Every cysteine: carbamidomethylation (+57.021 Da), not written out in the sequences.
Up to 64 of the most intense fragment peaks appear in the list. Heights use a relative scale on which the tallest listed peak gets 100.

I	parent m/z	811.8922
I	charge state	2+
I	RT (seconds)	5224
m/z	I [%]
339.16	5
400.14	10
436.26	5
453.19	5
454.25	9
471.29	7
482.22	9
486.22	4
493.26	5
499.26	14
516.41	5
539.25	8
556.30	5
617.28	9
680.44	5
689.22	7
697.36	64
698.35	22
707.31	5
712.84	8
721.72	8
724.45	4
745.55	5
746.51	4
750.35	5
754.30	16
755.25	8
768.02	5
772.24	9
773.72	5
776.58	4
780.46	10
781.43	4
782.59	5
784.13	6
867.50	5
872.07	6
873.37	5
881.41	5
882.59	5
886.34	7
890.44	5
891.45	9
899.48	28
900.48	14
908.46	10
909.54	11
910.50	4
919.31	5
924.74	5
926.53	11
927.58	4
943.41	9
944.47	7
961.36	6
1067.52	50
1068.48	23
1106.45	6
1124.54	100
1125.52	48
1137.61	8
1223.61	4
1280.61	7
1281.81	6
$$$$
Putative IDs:
1) DLNGVGPATTPRFDY	99%
Theoretical neutral mass: 1621.7736 Da; Mass error: -2.3 ppm; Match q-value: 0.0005; Protein: 5-aminolevulinate synthase, mitochondrial (hem1, O14092); Protein positions: 120-134; Species: Schizosaccharomyces pombe
Ions assigned: 697.36 (y5+); 899.48 (y7+); 1067.52 (y9+); 1124.54 (y10+); 1223.61 (y11+); 1280.61 (y12+); 754.30 (y14++); 400.14 (b4+); 499.26 (b5+); 556.30 (b6+); 724.45 (b8+); 926.53 (b10+); 780.46 (y6-H2O+); 881.41 (y7-H2O+); 1106.45 (y10-H2O+); 482.22 (b5-NH3+); 539.25 (b6-NH3+); 707.31 (b8-NH3+); 908.46 (b10-H2O+); 909.54 (b10-NH3+); 471.29 (a5+); 698.35 (y5+ iso1); 900.48 (y7+ iso1); 910.50 (b10-NH3+ iso1); 927.58 (b10+ iso1); 1068.48 (y9+ iso1); 1125.52 (y10+ iso1)

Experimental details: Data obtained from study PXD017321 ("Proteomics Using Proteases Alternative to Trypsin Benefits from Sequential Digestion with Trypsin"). Sample species: Schizosaccharomyces pombe OY26. Experimental condition: strain: oy26; material: whole cell lysate; extract: in-gel digest with AspN. The digestion used Asp-N. Fragmentation was carried out by CID, with LTQ Orbitrap Elite as the instrument. Fragment m/z values are accurate only to about 0.5.